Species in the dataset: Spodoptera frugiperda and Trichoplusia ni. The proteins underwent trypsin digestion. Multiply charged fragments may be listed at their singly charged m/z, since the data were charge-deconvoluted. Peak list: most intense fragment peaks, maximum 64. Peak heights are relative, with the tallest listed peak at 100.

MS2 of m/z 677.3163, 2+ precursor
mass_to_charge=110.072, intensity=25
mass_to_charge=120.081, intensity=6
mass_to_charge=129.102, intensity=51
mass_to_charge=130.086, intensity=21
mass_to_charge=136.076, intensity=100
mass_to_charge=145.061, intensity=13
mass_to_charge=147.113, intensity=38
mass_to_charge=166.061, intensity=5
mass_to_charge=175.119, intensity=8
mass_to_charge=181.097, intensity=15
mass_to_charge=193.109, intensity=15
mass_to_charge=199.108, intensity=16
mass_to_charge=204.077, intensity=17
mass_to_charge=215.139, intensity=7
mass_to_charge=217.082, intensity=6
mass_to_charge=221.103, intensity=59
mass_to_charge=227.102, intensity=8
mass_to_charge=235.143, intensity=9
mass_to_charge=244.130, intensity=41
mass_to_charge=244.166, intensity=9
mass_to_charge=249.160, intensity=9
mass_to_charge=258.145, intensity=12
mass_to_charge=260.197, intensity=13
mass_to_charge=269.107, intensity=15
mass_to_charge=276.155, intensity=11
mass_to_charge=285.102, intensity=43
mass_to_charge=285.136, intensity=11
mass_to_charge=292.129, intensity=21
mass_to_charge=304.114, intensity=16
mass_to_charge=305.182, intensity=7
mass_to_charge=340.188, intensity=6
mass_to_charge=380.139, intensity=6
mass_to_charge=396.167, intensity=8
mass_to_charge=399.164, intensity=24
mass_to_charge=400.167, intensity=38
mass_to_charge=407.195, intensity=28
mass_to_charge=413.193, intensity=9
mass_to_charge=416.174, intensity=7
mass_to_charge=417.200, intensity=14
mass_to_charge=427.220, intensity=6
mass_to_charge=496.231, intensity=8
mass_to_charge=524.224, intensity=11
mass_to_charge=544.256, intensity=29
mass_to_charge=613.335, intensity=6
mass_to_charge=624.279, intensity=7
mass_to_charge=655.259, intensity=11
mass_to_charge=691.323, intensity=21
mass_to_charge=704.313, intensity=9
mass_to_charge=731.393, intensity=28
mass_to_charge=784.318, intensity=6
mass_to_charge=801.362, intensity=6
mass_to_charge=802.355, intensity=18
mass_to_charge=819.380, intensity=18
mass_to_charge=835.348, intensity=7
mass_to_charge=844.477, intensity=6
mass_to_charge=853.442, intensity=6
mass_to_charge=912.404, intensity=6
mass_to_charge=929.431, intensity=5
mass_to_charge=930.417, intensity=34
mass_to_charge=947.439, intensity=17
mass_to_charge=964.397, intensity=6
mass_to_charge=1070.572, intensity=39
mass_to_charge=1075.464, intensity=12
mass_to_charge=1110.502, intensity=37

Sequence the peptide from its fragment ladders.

At charge 2+, a precursor m/z of 677.3163 gives a neutral mass of 1352.618 Da.

y ladder from the C-terminus, baseline water + proton = 19.018:
y1 147.113: +128.095 = K
y2 276.155: +129.042 = E
y4 544.256: +268.101 = a gap, perhaps H + M
y5 691.323: +147.067 = F
y6 819.380: +128.057 = Q
y8 1110.502: +291.122 = a gap, perhaps Q + Y
Last y -> MH+ (whole peptide): 243.12 = a gap, perhaps D + K, or R + S

b series, read from the N-terminus, beginning at a proton (1.007):
b2 145.061: +144.054 = a gap, perhaps G + S
b3 244.130: +99.069 = V
b4 407.195: +163.065 = Y
b? 947.439: +540.244 = a gap, not read here
From the last b ion to the whole peptide (MH+, less water): 388.18 = a gap, not read here

Across the two ladders, b 407.195 to the complement of y 819.380: 128.06 = Q
Across the two ladders, b 947.439 to the complement of y 544.256: 137.06 = H
Across the two ladders, b 947.439 to the complement of y 276.155: 131.04 = M

The steps fix {144.054}VYQQFHMEK, where a mass stands for residues that they leave open.

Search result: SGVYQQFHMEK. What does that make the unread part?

144.054: SG, 144.053 by calculation
The peptide's calculated mass is 1352.618 Da.

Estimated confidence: high
Fragment assignments: 110.072 immonium H | 120.081 immonium F | 129.102 y1-H2O | 130.086 y1-NH3 | 136.076 immonium Y | 145.061 b2 | 147.113 y1 | 244.130 b3 | 258.145 y2-H2O | 269.107 HM internal | 276.155 y2 | 285.136 FH internal | 292.129 YQ internal | 407.195 b4 | 413.193 QFH internal | 416.174 FHM internal | 544.256 y4 | 691.323 y5 | 802.355 y6-NH3 | 819.380 y6 | 929.431 b8-H2O | 930.417 b8-NH3 | 947.439 b8 | 1110.502 y8